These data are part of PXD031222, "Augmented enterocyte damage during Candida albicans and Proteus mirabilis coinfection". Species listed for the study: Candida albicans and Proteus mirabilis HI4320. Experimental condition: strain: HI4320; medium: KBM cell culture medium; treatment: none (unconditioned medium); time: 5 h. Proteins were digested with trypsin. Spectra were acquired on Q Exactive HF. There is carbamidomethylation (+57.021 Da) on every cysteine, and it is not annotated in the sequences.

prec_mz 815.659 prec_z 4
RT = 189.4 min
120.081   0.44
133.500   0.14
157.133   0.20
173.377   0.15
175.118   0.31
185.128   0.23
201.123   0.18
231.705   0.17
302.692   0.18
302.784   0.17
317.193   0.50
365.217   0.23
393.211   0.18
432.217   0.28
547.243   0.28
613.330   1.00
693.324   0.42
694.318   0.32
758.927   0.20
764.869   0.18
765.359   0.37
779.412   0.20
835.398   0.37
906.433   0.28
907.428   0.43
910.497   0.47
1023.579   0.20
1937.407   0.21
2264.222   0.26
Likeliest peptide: RVEIDPSLLEDDKEMLEDLIAAAFNDAAR
Probability: 90%
Modified residues: none
Chemical formula: C140H227N37O50S
Calculated mass: 3258.6078 Da
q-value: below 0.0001
Taxon: Proteus mirabilis
Order not shown by the fragments: R1-D5, P6-L8, E10-I20, F24-N25
What each peak is: b2-NH3 2+ at 120.081 | int. IA-CO at 157.133 | y1 at 175.118 | int. IA at 185.128 | int. SL at 201.123 | y3 at 317.193 | y4 at 432.217 | b5 at 613.330 | y6 at 693.324 | b7-H2O at 779.412 | y8 at 835.398 | y9 at 906.433 | b8 at 910.497 | b9 at 1023.579